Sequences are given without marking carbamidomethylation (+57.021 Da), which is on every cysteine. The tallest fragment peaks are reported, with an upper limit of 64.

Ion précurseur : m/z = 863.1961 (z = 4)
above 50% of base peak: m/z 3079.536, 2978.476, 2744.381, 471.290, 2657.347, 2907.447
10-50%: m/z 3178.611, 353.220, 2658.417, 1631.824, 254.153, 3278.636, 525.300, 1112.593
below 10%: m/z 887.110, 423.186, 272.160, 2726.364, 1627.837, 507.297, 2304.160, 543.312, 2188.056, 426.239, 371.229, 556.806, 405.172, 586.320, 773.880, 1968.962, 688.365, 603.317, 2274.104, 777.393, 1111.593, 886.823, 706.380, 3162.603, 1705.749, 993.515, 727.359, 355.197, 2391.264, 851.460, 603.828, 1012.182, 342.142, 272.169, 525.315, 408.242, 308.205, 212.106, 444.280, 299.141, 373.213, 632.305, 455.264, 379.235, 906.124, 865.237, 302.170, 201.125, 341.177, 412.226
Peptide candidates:
  GITVTAYSPLGSPDRPWAKPEDPSLLDDPNIK (very likely)
PTMs: none
Molecular formula: C155H241N39O50
Neutral mass: 3448.755 Da
Stretches of unproven order: G1-T3, P9-D22, P23-D27, P29-K32
Ion assignments: 3079.536 -> y(28); 2978.476 -> y(27); 2744.381 -> y(25); 471.290 -> y(4); 2657.347 -> y(24); 2907.447 -> y(26); 3178.611 -> y(29); 353.220 -> b(4)-H2O; 1631.824 -> y(30)-NH3 2+; 254.153 -> b(3)-H2O; 525.300 -> b(6)-H2O; 423.186 -> int TAYS; 272.160 -> b(3); 2726.364 -> y(25)-H2O; 543.312 -> b(6); 371.229 -> b(4); 586.320 -> y(5); 688.365 -> b(7)-H2O; 1111.593 -> y(10); 706.380 -> b(7); 993.515 -> y(27) 3+; 355.197 -> int KPE; 302.170 -> int TVT; 201.125 -> int TV

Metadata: The study characterises the host–parasite interface between Ligula intestinalis plerocercoids and their fish host, the common bream. Proteomes of tegumental washes from the parasite surface and of body cavity washes from infected and uninfected bream were compared, with each sample run in duplicate. The sample: extract: PBS wash with protease inhibitors. Proteolysis: trypsin. What were the spectra measured on? timsTOF Pro.